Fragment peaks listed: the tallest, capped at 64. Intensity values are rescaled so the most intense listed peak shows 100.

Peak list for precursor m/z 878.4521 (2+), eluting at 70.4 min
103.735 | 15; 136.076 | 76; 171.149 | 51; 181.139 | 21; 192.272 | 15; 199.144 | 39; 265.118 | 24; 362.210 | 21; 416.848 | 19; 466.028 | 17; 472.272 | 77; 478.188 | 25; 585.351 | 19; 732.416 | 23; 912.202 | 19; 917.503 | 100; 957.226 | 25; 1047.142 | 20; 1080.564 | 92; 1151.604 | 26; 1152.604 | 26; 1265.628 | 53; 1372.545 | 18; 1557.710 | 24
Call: VVYENAYGQFIGPHR[Label:13C(6)]
Probability correct: 0.99
Modified residues: a heavy SILAC label on R15
Formula: C75[13C]6H116N22O22
Mass error: +3.5 ppm
Explained intensity: 68%
Cleavages seen: 9 of 14
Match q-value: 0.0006
Organism: Homo sapiens
Measured neutral mass: 1754.890 Da
Peaks accounted for: immonium Y (136.076) | a2 (171.149) | y1 (181.139) | b2 (199.144) | b3 (362.210) | y4 (472.272) | y5 (585.351) | y6 (732.416) | y8 (917.503) | y9 (1080.564) | y10 (1151.604) | y10 isotope (1152.604)

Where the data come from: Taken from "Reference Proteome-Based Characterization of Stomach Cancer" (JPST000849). organism=Homo sapiens. The sample: strain: SNU-1; material: cells; health: stomach cancer; fraction: fraction 7. Protein digestion was performed with trypsin. Fragmentation was carried out by HCD, with Q Exactive as the instrument.